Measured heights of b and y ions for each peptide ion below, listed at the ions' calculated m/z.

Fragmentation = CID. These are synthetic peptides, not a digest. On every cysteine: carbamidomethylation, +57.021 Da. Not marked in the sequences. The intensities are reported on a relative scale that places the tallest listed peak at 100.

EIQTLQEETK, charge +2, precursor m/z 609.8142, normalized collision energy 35
243.13	4	b2
248.16	8	y2
317.66	1	y5 2+
371.19	6	b3
374.20	1	y6 2+
377.20	7	y3
424.72	1	y7 2+
472.24	4	b4
488.75	37	y8 2+
506.25	46	y4
545.29	1	y9 2+
585.32	10	b5
634.30	100	y5
713.38	4	b6
747.39	29	y6
842.43	2	b7
848.44	57	y7
971.47	4	b8
976.49	22	y8
1072.52	4	b9
1089.58	1	y9

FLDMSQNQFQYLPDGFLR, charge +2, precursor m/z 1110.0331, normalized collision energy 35
376.19	2	b3
435.27	1	y3
492.29	21	y4
507.23	1	b4
594.26	1	b5
607.32	3	y5
628.33	1	y10 2+
692.36	1	y11 2+
704.37	100	y6
722.32	2	b6
749.38	1	y12 2+
813.41	1	y13 2+
817.46	32	y7
836.36	3	b7
856.92	2	y14 2+
922.44	6	y15 2+
964.42	7	b8
979.96	11	y16 2+
980.52	22	y8
1036.50	7	y17 2+
1239.55	10	b10
1255.65	17	y10
1383.71	6	y11
1402.61	15	b11
1497.75	17	y12
1515.69	36	b12
1612.75	1	b13
1625.81	2	y13
1712.84	5	y14
1727.77	3	b14
1931.86	2	b16
1958.91	2	y16

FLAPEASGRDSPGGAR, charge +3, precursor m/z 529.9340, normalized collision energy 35
175.12	1	y1
229.13	1	y5 2+
246.16	1	y2
261.16	21	b2
272.65	1	y6 2+
303.18	1	y3
330.16	1	y7 2+
332.20	12	b3
360.20	1	y4
408.21	1	y8 2+
429.25	1	b4
436.72	1	y9 2+
457.25	1	y5
465.25	1	b9 2+
480.24	1	y10 2+
515.75	3	y11 2+
522.76	1	b10 2+
544.28	1	y6
558.29	1	b5
566.28	1	b11 2+
580.28	1	y12 2+
628.80	100	y13 2+
629.33	100	b6
643.31	1	b13 2+
659.31	1	y7
664.32	68	y14 2+
707.34	1	b15 2+
716.36	1	b7
720.86	4	y15 2+
773.38	1	b8
815.41	1	y8
872.43	1	y9
929.48	1	b9
959.47	1	y10
1131.54	1	b11

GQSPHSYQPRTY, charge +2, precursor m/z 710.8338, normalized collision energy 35
273.12	3	b3
283.13	1	y2
370.17	2	b4
379.17	1	b7 2+
414.21	1	y6 2+
439.23	3	y3
443.20	1	b8 2+
491.72	1	b9 2+
507.23	10	b5
526.25	70	y8 2+
536.28	88	y4
569.77	8	b10 2+
574.78	100	y9 2+
594.26	9	b6
618.29	31	y10 2+
620.30	11	b11 2+
664.34	34	y5
682.32	1	y11 2+
757.33	13	b7
827.40	32	y6
885.38	41	b8
914.44	61	y7
982.44	1	b9
1051.50	13	y8
1138.54	1	b10
1148.55	27	y9
1235.58	9	y10
1239.59	1	b11

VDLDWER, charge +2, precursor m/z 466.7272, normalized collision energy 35
175.12	3	y1
215.10	34	b2
304.16	6	y2
328.19	9	b3
359.68	8	y5 2+
417.19	1	y6 2+
443.21	13	b4
490.24	27	y3
605.27	41	y4
629.29	3	b5
718.35	100	y5
758.34	4	b6
833.38	18	y6

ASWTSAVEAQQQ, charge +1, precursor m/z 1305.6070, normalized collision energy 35
403.19	2	y3
446.20	1	b4
474.23	4	y4
533.24	2	b5
603.27	14	y5
604.27	7	b6
702.34	11	y6
703.34	18	b7
773.38	6	y7
832.38	25	b8
860.41	11	y8
903.42	44	b9
961.46	10	y9
1031.48	55	b10
1147.54	15	y10
1159.54	100	b11
1234.57	1	y11

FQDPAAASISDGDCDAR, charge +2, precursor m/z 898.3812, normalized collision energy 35
276.13	5	b2
361.18	2	y3
391.16	18	b3
448.16	1	y8 2+
488.21	1	b4
521.21	20	y4
548.22	1	y10 2+
559.25	7	b5
583.74	1	y11 2+
619.26	1	y12 2+
630.29	28	b6
636.24	4	y5
654.78	1	y13 2+
693.26	70	y6
701.33	50	b7
703.30	44	y14 2+
760.82	14	y15 2+
788.36	18	b8
808.29	21	y7
824.85	1	y16 2+
895.32	1	y8
901.44	1	b9
988.47	7	b10
1008.41	36	y9
1095.44	100	y10
1103.50	13	b11
1160.52	4	b12
1166.47	62	y11
1237.51	24	y12
1275.55	7	b13
1308.55	4	y13
1405.60	51	y14
1435.58	2	b14
1520.63	26	y15
1550.61	7	b15
1621.64	2	b16
1648.69	1	y16

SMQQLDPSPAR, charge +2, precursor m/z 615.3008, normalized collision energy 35
175.12	1	y1
219.08	2	b2
246.16	1	y2
264.15	1	y5 2+
321.66	1	y6 2+
343.21	11	y3
347.14	5	b3
378.21	1	y7 2+
430.24	5	y4
442.24	1	y8 2+
475.20	10	b4
506.26	34	y9 2+
527.29	100	y5
588.28	41	b5
642.32	66	y6
703.31	53	b6
755.40	23	y7
800.36	1	b7
883.46	20	y8
887.39	10	b8
984.45	1	b9
1011.52	6	y9
1055.48	3	b10
1142.56	1	y10

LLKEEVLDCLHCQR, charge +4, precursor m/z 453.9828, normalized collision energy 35
152.09	1	y2 2+
175.12	2	y1
178.14	1	b3 2+
227.18	6	b2
232.11	1	y3 2+
238.46	1	y5 3+
291.80	1	y6 3+
300.64	2	y4 2+
303.18	1	y2
307.18	3	b5 2+
330.14	2	y7 3+
355.27	2	b3
356.72	8	b6 2+
357.18	7	y5 2+
367.84	17	y8 3+
400.86	5	y9 3+
413.26	24	b7 2+
437.19	17	y6 2+
443.87	1	y10 3+
463.21	3	y3
470.77	1	b8 2+
484.31	1	b4
494.71	70	y7 2+
504.25	1	b12 3+
529.59	38	y12 3+
551.25	100	y8 2+
600.27	7	y4
600.78	7	y9 2+
607.33	1	b10 2+
613.36	10	b5
665.31	1	y10 2+
712.42	17	b6
713.35	8	y5
729.83	8	y11 2+
755.87	1	b12 2+
793.87	1	y12 2+
825.51	1	b7
850.42	1	y13 2+
873.38	1	y6
940.53	1	b8
988.41	1	y7
1100.57	1	b9
1101.49	1	y8

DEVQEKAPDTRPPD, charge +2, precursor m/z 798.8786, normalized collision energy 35
231.10	1	y2
245.08	3	b2
328.15	8	y3
344.15	3	b3
399.19	1	y7 2+
400.69	1	b7 2+
434.71	1	y8 2+
449.22	1	b8 2+
472.20	2	b4
484.25	3	y4
498.76	1	y9 2+
557.26	1	b10 2+
563.28	1	y10 2+
585.30	100	y5
601.25	11	b5
627.31	3	y11 2+
635.31	1	b11 2+
676.84	14	y12 2+
700.33	3	y6
729.34	3	b6
732.36	4	b13 2+
741.37	19	y13 2+
797.38	1	y7
800.38	2	b7
868.42	39	y8
897.43	2	b8
996.51	16	y9
1012.46	32	b9
1113.51	1	b10
1125.55	7	y10
1253.61	2	y11
1269.61	7	b11
1352.68	1	y12
1366.66	1	b12

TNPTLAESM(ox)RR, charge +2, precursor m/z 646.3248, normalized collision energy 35
216.10	18	b2
313.15	6	b3
331.22	12	y2
383.19	11	y6 2+
414.20	10	b4
439.73	9	y7 2+
478.26	3	y3
490.25	2	y8 2+
527.28	14	b5
538.78	100	y9 2+
559.27	2	b10 2+
565.29	64	y4
595.80	20	y10 2+
598.32	31	b6
694.33	5	y5
727.36	31	b7
765.37	13	y6
814.39	6	b8
878.45	5	y7
961.43	2	b9
979.50	4	y8
1076.55	6	y9
1117.53	34	b10